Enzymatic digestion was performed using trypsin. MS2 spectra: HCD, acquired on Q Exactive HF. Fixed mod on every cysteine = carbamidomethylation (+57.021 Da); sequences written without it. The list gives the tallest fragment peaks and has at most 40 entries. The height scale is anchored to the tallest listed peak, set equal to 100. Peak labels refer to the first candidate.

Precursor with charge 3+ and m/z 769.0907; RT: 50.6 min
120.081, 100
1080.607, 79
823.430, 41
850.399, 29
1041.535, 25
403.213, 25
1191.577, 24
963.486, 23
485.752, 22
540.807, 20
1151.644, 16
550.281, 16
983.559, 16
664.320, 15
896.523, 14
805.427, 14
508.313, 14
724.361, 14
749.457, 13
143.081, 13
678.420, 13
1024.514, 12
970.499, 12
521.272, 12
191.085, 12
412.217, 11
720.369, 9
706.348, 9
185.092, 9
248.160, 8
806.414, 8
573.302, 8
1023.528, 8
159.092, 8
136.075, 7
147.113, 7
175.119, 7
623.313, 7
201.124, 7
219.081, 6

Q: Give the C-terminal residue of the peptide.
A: Lysine [K].

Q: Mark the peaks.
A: 147.113 -> y_1, 248.160 -> y_2, 508.313 -> y_4, 678.420 -> y_6, 749.457 -> y_7, 896.523 -> y_8, 983.559 -> y_9, 1080.607 -> y_10, 540.807 -> y_10^2, 1151.644 -> y_11, 623.313 -> b_6, 724.361 -> b_7, 823.430 -> b_8, 970.499 -> b_9, 1041.535 -> b_10, 706.348 -> b_7-H2O, 805.427 -> b_8-H2O, 1023.528 -> b_10-H2O, 1024.514 -> b_10-NH3, 185.092 -> internal-SP, 201.124 -> internal-TV, 412.217 -> internal-NSPI, 573.302 -> internal-PSFAGI, 120.081 -> imm F

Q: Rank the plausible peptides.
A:
  NPNSPITVFAIAPSFAGIFLTK - strong

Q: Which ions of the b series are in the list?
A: b6, b7, b8, b9 and b10.

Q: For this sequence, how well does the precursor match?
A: Compared with the calculated m/z (769.0912), the error amounts to -0.7 ppm.

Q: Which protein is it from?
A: Ig mu chain C region (A0A8D0WBN2), residues 403 to 424; number of other genes with the same peptide: 23.